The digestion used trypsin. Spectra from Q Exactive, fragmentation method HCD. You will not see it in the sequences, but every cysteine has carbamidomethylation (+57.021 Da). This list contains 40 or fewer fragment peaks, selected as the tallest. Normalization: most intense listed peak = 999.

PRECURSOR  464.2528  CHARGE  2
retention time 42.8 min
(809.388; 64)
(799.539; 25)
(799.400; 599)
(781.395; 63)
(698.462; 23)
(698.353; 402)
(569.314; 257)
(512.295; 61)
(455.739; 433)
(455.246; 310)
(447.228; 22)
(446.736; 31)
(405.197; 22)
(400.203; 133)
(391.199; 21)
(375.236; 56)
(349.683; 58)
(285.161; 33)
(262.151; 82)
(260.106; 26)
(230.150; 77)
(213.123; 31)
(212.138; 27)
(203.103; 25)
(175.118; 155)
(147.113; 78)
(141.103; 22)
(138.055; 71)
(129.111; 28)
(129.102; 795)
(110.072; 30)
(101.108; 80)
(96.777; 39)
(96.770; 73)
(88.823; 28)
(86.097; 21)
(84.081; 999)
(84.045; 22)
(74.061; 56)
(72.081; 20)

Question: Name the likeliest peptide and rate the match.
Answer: KTEGHLSR [99%]

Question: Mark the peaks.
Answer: 84.081: K-NH3 immonium; 799.400: y7; 455.739: precursor-NH3(2+); 698.353: y6; 455.246: precursor-H2O(2+); 569.314: y5; 175.118: y1; 400.203: y7(2+); 262.151: y2; 101.108: a1; 230.150: b2; 781.395: y7-H2O; 512.295: y4; 349.683: y6(2+); 74.061: T immonium; 375.236: y3; 285.161: y5(2+); 213.123: b2-NH3; 110.072: H immonium; 212.138: b2-H2O; 84.045: E-H2O immonium; 391.199: y7-H2O(2+); 86.097: L/I immonium

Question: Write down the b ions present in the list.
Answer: b2.

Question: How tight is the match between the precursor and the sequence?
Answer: The deviation from the calculated m/z of 464.2540 is -2.5 ppm.

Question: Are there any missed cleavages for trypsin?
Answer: 1 altogether: after K1.

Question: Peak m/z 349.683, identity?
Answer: The signal at m/z 349.683 corresponds to y6(2+), namely the last 6 residues (EGHLSR), charge 2+.